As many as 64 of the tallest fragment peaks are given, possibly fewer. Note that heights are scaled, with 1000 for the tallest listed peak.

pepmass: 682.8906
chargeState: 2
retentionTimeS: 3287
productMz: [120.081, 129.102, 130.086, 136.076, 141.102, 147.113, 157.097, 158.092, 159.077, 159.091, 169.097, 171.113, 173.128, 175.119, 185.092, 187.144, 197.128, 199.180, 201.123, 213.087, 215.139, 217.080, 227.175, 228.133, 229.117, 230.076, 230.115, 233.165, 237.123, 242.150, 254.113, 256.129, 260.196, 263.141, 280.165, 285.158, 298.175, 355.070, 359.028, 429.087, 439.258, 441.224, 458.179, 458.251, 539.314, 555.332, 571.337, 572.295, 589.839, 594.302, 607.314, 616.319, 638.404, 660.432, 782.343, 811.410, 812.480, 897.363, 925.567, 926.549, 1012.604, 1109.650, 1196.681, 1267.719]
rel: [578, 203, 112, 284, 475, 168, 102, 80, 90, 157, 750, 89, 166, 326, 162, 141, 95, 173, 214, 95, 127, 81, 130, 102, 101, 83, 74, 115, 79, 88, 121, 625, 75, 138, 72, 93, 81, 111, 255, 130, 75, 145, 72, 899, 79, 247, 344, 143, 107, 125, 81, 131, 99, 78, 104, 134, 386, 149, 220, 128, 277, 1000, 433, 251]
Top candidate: PASPSLQLLPWR
Certainty: 99%
Modified residues: none
Elemental formula: C64H101N17O16
Matched intensity: 63%
Bond coverage: 9 of 11
Protein: RelA-associated inhibitor (PPP1R13L, Q8WUF5)
Measured neutral mass: 1363.767 Da
Order not fixed by the main ion series: Q7-L8, P10-W11
What each peak is: 141.102 (a2), 157.097 (internal SP-CO), 158.092 (y1-NH3), 159.077 (internal AS), 159.091 (immonium W), 169.097 (b2), 173.128 (internal SL-CO), 175.119 (y1), 185.092 (internal SP), 199.180 (internal LL-CO), 201.123 (internal SL), 227.175 (internal LL), 228.133 (a3), 242.150 (internal LQ), 256.129 (b3), 280.165 (internal PSL-H2O), 298.175 (internal PSL), 441.224 (y3-NH3), 458.251 (y3), 555.332 (y9++), 571.337 (y4), 589.839 (y10-H2O++), 812.480 (y6), 925.567 (y7), 1012.604 (y8), 1109.650 (y9), 1196.681 (y10), 1267.719 (y11)

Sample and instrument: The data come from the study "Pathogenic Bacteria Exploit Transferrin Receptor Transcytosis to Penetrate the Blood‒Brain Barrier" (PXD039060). Species: Homo sapiens. Bacteria cross-linked to magnetic beads infected HBMECs (4 h); cells lysed by needle, bacteria-containing vesicles isolated magnetically, boiled in SDS buffer, SDS-PAGE; LC-MS/MS on Q Exactive HF, Proteome Discoverer. Recorded for this sample: strain: HBMEC (human brain microvascular endothelial cells). The peptides result from digestion with trypsin. Which instrument and fragmentation? Q Exactive HF and HCD.